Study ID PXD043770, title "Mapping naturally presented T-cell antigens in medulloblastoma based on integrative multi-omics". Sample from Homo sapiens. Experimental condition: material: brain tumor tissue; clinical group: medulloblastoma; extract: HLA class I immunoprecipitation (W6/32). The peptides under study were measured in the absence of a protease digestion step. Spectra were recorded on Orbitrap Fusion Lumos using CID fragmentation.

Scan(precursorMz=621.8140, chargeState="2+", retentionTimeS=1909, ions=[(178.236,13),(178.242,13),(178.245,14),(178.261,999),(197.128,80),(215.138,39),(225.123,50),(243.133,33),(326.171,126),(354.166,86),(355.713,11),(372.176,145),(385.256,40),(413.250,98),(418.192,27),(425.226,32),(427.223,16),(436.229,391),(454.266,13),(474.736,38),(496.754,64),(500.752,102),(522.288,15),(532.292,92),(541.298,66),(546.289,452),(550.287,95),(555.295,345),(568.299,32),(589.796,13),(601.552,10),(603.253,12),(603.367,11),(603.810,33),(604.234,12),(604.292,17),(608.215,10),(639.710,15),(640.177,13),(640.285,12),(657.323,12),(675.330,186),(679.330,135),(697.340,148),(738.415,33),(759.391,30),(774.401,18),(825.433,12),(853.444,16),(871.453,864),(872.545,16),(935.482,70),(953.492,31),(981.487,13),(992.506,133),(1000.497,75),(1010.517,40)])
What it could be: {"ELEPVEKQGVD": "secure, 99%"}
Modifications: none
Precursor error: -0.4 ppm
Protein: Microtubule-associated protein 1B (MAP1B, P46821)
Order not shown by the fragments: E1-L2
Ion assignments: 871.453 = y8; 546.289 = y5; 436.229 = y8(2+); 555.295 = b10(2+); 675.330 = y6; 697.340 = b6; 372.176 = b3; 679.330 = b6-H2O; 992.506 = b9-H2O; 326.171 = int. EPV; 500.752 = y9(2+); 413.250 = int. KQGV; 550.287 = b5-H2O; 354.166 = b3-H2O; 197.128 = int. PV; 1000.497 = y9; 935.482 = b8-H2O; 496.754 = b9-H2O(2+); 225.123 = b2-H2O; 1010.517 = b9; 215.138 = a2; 243.133 = b2; 568.299 = b5; 953.492 = b8; 418.192 = y4; 774.401 = y7; 427.223 = y8-H2O(2+); 853.444 = y8-H2O; 454.266 = int. PVEK; 825.433 = b7; 657.323 = y6-H2O